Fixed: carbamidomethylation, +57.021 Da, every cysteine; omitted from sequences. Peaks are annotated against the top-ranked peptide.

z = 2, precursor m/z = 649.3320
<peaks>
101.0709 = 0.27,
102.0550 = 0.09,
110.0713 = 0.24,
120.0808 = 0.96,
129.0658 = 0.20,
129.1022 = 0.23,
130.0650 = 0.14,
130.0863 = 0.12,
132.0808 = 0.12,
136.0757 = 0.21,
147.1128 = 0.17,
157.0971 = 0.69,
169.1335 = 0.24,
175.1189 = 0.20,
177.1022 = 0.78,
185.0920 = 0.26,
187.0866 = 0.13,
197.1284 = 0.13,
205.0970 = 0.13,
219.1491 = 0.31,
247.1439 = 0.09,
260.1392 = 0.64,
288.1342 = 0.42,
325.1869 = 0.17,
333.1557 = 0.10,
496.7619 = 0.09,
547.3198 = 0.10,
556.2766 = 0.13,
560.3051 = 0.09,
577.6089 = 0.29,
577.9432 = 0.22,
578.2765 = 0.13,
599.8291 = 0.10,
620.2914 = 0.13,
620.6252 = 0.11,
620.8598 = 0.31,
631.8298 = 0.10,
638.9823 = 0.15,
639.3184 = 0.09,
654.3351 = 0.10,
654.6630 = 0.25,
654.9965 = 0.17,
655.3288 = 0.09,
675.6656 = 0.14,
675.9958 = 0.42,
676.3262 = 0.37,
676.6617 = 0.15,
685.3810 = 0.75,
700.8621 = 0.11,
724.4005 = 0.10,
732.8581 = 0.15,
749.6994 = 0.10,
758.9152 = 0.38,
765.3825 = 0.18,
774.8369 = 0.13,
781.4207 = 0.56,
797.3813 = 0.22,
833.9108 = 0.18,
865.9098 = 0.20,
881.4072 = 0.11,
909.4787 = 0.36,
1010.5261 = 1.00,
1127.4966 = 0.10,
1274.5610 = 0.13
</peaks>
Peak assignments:
- 175.1189: y1 +R
- 724.4005: y6
- 781.4207: y7 +G
- 909.4787: y8 +Q
- 1010.5261: y9 +T
- 288.1342: b2 +TW
- 496.7619: y9-H2O²⁺
- 260.1392: a2
- 101.0709: imm(Q)
- 120.0808: imm(F)
Top candidate: TWTQGTTFVTR (0.99)
Elemental formula: C58H88N16O18
Precursor error: +2.5 ppm
Backbone bonds with an ion: 5 of 10
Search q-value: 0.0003
Neutral mass: 1296.649 Da

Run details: The digest was prepared with trypsin. Fragmentation: HCD; instrument: Orbitrap Exploris 480.